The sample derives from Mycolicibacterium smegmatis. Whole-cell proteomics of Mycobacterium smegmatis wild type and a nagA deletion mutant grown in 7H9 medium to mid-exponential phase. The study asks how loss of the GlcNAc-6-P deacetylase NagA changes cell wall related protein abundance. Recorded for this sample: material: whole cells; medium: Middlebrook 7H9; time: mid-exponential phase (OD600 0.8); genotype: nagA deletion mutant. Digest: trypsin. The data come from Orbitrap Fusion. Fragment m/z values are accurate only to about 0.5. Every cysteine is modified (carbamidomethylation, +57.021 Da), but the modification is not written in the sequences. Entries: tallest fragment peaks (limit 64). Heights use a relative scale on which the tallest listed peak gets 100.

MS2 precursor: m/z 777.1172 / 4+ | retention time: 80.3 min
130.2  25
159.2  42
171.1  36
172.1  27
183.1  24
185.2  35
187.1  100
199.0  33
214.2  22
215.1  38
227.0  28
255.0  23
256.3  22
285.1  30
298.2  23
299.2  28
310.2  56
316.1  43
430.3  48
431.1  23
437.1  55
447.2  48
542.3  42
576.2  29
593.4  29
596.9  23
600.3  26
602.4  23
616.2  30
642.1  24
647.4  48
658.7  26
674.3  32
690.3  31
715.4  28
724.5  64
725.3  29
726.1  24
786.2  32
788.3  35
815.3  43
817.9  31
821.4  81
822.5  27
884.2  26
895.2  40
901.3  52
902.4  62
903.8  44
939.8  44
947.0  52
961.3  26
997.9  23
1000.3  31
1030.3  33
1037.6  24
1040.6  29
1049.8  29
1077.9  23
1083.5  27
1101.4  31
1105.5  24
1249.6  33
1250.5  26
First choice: WDKDADGIVTLTLDDPTGSANVMNEHYK - 99%
Theoretical neutral mass: 3104.4397 Da
Explained intensity: 34%
Backbone bonds with an ion: 15 of 27
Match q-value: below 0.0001
Precursor neutral mass: 3104.440 Da
Residues the ladder does not order: W1-K3, D4-A5, D6-G7, V9-T10, L11-T12, L13-D15, P16-T17, A20-V22, Y27-K28
Fragment annotation:
  310.2 y2
  447.2 y3
  576.2 y4
  690.3 y5
  821.4 y6
  1105.5 y9
  596.9 y10(2+)
  1249.6 y11
  724.5 y13(2+)
  430.3 b3
  616.2 b5
  788.3 b7
  901.3 b8
  1101.4 b10
  658.7 b12(2+)
  130.2 y1-17
  1083.5 b10-18
  159.2 immonium W
  822.5 y6+i
  1250.5 y11+i